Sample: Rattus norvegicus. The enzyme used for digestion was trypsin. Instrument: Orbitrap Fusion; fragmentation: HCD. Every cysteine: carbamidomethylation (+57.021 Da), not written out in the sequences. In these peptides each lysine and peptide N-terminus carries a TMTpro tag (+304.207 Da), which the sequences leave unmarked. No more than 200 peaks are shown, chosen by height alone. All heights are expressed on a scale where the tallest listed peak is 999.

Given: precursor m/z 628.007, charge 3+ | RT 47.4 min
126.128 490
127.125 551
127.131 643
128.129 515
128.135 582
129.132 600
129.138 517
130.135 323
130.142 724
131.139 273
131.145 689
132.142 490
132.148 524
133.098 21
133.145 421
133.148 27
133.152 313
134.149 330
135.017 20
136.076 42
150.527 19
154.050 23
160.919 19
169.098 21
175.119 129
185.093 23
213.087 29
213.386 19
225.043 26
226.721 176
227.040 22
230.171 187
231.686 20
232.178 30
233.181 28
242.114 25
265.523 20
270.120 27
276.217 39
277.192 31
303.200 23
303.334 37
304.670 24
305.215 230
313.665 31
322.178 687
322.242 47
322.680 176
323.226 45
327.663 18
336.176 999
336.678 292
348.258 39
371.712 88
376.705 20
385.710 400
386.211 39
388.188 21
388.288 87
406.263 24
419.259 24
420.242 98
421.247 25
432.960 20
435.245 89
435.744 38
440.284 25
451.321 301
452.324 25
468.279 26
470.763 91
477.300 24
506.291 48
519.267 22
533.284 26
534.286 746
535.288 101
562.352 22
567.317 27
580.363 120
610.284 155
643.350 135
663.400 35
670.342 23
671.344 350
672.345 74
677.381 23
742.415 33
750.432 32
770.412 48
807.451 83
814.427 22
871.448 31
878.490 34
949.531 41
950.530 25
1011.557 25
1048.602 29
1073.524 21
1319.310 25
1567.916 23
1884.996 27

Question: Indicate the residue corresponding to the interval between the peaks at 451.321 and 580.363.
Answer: They sit 129.042 apart, and that matches glutamate (E) (residue mass 129.043).

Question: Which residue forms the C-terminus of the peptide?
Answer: K (lysine).

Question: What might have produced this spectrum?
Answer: DNHVVAAGSM(ox)EK (99%)

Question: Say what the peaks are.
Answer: 126.128 [reporter], 127.125 [reporter], 127.131 [reporter], 128.129 [reporter], 128.135 [reporter], 129.132 [reporter], 129.138 [reporter], 130.135 [reporter], 130.142 [reporter], 131.139 [reporter], 131.145 [reporter], 132.142 [reporter], 132.148 [reporter], 133.145 [reporter], 133.148 [reporter], 133.152 [reporter], 134.149 [reporter], 305.215 [tag ion], 327.663 [b3-17^2+], 336.176 [b3^2+], 336.678 [b3^2+ isotope], 376.705 [b4-18^2+], 385.710 [b4^2+], 386.211 [b4^2+ isotope], 420.242 [b1], 421.247 [b1 isotope], 435.245 [b5^2+], 435.744 [b5^2+ isotope], 451.321 [y1], 452.324 [y1 isotope], 470.763 [b6^2+], 534.286 [b2], 535.288 [b2 isotope], 562.352 [y2-18], 580.363 [y2], 643.350 [a3], 663.400 [y3-64], 671.344 [b3], 672.345 [b3 isotope], 742.415 [a4], 750.432 [y4-64], 770.412 [b4], 807.451 [y5-64], 814.427 [y4], 871.448 [y5], 878.490 [y6-64], 949.531 [y7-64], 950.530 [y7-64 isotope], 1011.557 [b7], 1048.602 [y8-64]